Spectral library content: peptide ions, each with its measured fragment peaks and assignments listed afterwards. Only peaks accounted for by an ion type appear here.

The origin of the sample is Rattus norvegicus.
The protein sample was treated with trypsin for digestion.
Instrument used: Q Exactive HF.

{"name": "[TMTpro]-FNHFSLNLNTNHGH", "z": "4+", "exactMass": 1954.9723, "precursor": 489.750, "mzs": [110.071, 120.081, 156.077, 173.128, 195.088, 200.139, 201.123, 213.098, 228.134, 252.109, 305.215, 309.131, 350.157, 353.157, 424.288, 447.175, 452.283, 460.240, 464.200, 538.331, 565.248, 566.326, 662.263, 675.389, 679.291, 686.358, 703.385, 775.348, 822.458, 833.426, 850.453, 889.391, 937.485, 1022.574, 1032.558, 1050.569, 1136.617, 1147.584, 1164.611, 1277.696], "intensities": [100, 35, 17, 13, 10, 4, 4, 20, 4, 6, 7, 3, 14, 4, 3, 4, 11, 31, 6, 6, 13, 61, 9, 21, 10, 9, 72, 5, 11, 4, 26, 4, 57, 4, 20, 10, 6, 5, 28, 5], "ann": ["Imm-H", "Imm-F", "y1", "internal SL-CO", "y2-H2O", "internal LN-CO", "internal SL", "y2", "internal LN", "internal NH", "whole tag", "internal NHG", "y3", "internal TNH", "a1", "y4-NH3", "b1", "b5-H2O++", "y4", "a2", "y5", "b2", "y6-NH3", "a3", "y6", "b3-NH3", "b3", "y7-NH3", "a4", "b4-NH3", "b4", "y8-NH3", "b5", "a6", "b6-H2O", "b6", "a7", "b7-NH3", "b7", "b8"]}
Probability: 0.99

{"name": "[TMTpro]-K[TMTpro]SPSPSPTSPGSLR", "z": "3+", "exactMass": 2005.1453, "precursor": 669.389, "mzs": [175.119, 305.214, 512.282, 529.309, 616.341, 709.522, 717.389, 737.516, 796.553, 814.441, 824.549, 901.473, 980.638, 998.526, 1008.633, 1085.558, 1164.598, 1164.722, 1174.706, 1182.610, 1192.718, 1269.643, 1390.818, 1449.856, 1459.840, 1477.851, 1701.940, 2006.151], "intensities": [8, 3, 4, 6, 3, 2, 3, 6, 3, 17, 8, 5, 6, 25, 15, 5, 2, 3, 2, 23, 10, 19, 3, 2, 3, 5, 4, 100], "ann": ["y1", "whole tag", "y5-NH3", "y5", "y6", "a1", "y7", "b1", "a2", "y8", "b2", "y9", "a4", "y10", "b4", "y11", "y12-H2O", "a6", "b6-H2O", "y12", "b6", "y13", "b8", "a9", "b9-H2O", "b9", "b12-NH3", "prec"]}
Probability: 0.99